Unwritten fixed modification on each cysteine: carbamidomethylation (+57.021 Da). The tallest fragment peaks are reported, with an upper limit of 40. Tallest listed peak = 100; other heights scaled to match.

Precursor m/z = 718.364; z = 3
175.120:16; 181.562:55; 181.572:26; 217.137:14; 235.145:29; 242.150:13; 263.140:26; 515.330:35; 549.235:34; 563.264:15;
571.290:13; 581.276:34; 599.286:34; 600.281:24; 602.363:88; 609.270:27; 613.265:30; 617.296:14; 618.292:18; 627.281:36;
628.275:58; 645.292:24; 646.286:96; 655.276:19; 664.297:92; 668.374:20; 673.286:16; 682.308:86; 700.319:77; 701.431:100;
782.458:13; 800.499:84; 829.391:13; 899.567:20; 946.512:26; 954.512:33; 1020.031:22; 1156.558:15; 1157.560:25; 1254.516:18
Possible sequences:
- YVMESGAK[+42.0106]GCEVVVSGK[+42.0106]LR - long shot, 35%
Peak labels:
ion	m/z
y1	175.120
a2	235.145
b2	263.140
y4	515.330
y5	602.363
y6	701.431
y7	800.499
y8	899.567
b11	1254.516

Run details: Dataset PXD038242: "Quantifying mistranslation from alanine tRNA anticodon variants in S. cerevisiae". This one is from Saccharomyces cerevisiae. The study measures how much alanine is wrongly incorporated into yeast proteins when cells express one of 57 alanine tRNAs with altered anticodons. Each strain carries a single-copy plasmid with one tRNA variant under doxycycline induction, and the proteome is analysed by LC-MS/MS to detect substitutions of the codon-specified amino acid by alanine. Cleavage enzyme: trypsin. Tandem mass spectra were obtained on Orbitrap Eclipse by means of HCD fragmentation.